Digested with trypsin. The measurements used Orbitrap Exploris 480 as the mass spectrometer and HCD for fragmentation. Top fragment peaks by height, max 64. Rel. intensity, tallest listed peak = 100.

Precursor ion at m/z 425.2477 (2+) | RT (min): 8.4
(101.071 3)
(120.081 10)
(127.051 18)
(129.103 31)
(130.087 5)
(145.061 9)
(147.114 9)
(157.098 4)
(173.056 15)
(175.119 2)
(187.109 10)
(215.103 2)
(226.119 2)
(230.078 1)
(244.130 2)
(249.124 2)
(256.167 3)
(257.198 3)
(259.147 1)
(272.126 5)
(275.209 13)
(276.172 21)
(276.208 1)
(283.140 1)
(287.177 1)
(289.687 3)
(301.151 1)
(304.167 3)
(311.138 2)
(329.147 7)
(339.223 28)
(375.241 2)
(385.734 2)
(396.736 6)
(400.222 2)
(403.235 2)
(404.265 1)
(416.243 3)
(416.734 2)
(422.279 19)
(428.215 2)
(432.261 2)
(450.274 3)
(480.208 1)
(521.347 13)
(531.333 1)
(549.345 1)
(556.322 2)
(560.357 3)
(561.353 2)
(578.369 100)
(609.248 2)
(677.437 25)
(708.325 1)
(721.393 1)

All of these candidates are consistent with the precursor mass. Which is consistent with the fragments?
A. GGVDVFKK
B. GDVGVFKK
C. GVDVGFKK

Choice B, GDVGVFKK.

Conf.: 0.99
Fragment matches: y5 (578.37) | y1-H2O (129.10) | y6++ (339.22) | y6 (677.44) | int(FK) (276.17) | y3 (422.28) | b2 (173.06) | y2 (275.21) | y4 (521.35) | int(DV-CO) (187.11) | immonium F (120.08) | y1 (147.11) | a2 (145.06) | b4 (329.15) | y7++ (396.74) | y1-NH3 (130.09) | b3 (272.13) | int(VG) (157.10) | int(GVF) (304.17) | y5++ (289.69) | precursor-H2O++ (416.24) | y2-H2O (257.20) | int(VGV) (256.17) | a3 (244.13) | int(GVFK) (432.26) | b4-H2O (311.14) | b5 (428.22) | int(DV) (215.10) | int(VFK) (375.24) | a5 (400.22) | precursor-NH3++ (416.73) | int(VGVF) (403.24) | a4 (301.15) | y3-H2O (404.27)